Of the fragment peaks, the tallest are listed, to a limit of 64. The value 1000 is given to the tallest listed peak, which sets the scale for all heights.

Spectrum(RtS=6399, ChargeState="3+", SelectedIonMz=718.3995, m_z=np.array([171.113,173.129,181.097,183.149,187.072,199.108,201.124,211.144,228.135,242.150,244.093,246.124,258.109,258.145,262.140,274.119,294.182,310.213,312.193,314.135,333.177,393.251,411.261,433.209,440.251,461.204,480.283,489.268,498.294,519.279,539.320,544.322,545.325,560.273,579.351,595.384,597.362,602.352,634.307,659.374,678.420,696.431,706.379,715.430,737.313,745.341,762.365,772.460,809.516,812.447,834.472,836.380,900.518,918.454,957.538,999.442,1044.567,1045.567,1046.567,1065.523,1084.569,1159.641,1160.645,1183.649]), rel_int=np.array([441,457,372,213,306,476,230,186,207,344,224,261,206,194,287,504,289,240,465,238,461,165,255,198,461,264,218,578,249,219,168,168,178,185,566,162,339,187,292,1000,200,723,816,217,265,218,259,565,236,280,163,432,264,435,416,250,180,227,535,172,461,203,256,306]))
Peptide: TPIVSVVIGEGGSGGALGLGVADK
Conf.: very strong
Molecular formula: C94H161N25O32; Precursor error: +1.3 ppm; Cleavages seen: 16 of 23; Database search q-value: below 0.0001; Protein match: Acetyl-coenzyme A carboxylase carboxyl transferase subunit alpha (accA, D5RC96); Position in protein: 185-208; Neutral mass: 2152.177 Da
Marked peaks:
- 171.11: a2
- 181.10: b2-H2O
- 183.15: int PI-CO
- 187.07: int GE
- 199.11: b2
- 211.14: int PI
- 228.14: int GLG
- 242.15: int GAL
- 244.09: int GEG
- 262.14: y2
- 294.18: b3-H2O
- 310.21: int PIV
- 312.19: b3
- 333.18: y3
- 393.25: b4-H2O
- 411.26: b4
- 480.28: b5-H2O
- 489.27: y5
- 498.29: b5
- 579.35: b6-H2O
- 595.38: int PIVSVV
- 597.36: b6
- 602.35: y6
- 659.37: y7
- 678.42: b7-H2O
- 696.43: b7
- 772.46: y8
- 809.52: b8
- 900.52: y10
- 957.54: y11
- 1044.57: y12
- 1045.57: y12 isotope
- 1084.57: y13-NH3

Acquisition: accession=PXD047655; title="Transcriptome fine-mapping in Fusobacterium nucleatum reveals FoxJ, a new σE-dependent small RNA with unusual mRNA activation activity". Sample from Fusobacterium nucleatum subsp. nucleatum ATCC 23726. The protease here was trypsin. Recorded with HCD fragmentation (instrument: Orbitrap Fusion).